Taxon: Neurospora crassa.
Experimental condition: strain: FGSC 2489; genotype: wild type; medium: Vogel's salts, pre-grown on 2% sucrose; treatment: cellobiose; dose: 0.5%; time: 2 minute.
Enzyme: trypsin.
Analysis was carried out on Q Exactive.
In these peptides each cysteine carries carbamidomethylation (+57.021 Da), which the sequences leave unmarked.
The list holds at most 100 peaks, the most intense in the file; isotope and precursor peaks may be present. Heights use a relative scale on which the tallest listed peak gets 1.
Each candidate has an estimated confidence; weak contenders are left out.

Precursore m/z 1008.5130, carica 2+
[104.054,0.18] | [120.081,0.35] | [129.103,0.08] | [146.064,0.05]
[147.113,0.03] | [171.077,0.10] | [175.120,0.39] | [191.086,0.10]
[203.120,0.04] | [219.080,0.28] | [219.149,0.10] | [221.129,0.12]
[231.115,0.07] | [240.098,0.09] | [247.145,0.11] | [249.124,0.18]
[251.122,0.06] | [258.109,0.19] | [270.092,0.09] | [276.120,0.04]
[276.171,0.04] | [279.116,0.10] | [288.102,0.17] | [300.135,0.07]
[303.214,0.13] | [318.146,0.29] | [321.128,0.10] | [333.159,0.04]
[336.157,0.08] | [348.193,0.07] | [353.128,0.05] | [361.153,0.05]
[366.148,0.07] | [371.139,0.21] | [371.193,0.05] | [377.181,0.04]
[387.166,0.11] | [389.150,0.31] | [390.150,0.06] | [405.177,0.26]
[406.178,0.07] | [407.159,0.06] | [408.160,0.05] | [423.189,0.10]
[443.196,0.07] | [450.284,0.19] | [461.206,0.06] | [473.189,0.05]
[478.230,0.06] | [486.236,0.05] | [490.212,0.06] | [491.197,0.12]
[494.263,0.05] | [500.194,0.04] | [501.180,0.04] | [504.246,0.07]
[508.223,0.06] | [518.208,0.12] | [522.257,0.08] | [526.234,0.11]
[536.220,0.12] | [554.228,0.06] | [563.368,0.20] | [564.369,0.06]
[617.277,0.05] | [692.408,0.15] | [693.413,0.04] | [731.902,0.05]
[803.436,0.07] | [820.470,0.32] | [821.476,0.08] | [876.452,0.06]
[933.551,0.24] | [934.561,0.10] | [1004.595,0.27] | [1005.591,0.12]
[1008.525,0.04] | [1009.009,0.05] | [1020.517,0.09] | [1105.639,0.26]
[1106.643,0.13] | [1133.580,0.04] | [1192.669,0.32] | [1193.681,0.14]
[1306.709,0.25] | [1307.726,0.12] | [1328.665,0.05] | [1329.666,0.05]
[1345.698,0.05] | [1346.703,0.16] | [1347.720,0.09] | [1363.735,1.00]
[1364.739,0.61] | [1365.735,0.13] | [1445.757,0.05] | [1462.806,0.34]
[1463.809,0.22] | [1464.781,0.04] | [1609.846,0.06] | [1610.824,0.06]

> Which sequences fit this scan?
* MSSTFVGNSTAIQELFKR [99%]

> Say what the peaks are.
104.054 immonium M | 120.081 immonium F | 175.120 y1 | 191.086 a2 | 219.080 b2 | 219.149 int FV-CO | 221.129 int TF-CO | 231.115 int TF-H2O | 240.098 int QE-H2O | 247.145 int FV | 249.124 int TF | 258.109 int QE | 276.120 int SST | 276.171 int FK | 288.102 b3-H2O | 303.214 y2 | 318.146 int STF-H2O | 336.157 int STF | 348.193 int TFV | 371.193 int IQE | 389.150 b4-H2O | 390.150 b4-H2O 13C | 407.159 b4 | 423.189 int SSTF | 450.284 y3 | 526.234 a5 | 536.220 b5-H2O | 554.228 b5 | 563.368 y4 | 564.369 y4 13C | 692.408 y5 | 693.413 y5 13C | 731.902 y13 2+ | 803.436 y6-NH3 | 820.470 y6 | 821.476 y6 13C | 933.551 y7 | 934.561 y7 13C | 1004.595 y8 | 1005.591 y8 13C | 1105.639 y9 | 1106.643 y9 13C | 1192.669 y10 | 1193.681 y10 13C | 1306.709 y11 | 1346.703 y12-NH3 | 1363.735 y12 | 1364.739 y12 13C | 1365.735 y12 13C2 | 1445.757 y13-NH3 | 1462.806 y13 | 1463.809 y13 13C

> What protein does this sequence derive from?
Tubulin beta chain (tub-2, P05220), residues 363 to 380.

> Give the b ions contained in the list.
b2, b4 and b5.

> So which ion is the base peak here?
The ion observed at m/z 1363.735 is y12. It represents the last 12 residues (GNSTAIQELFKR), charge 1+.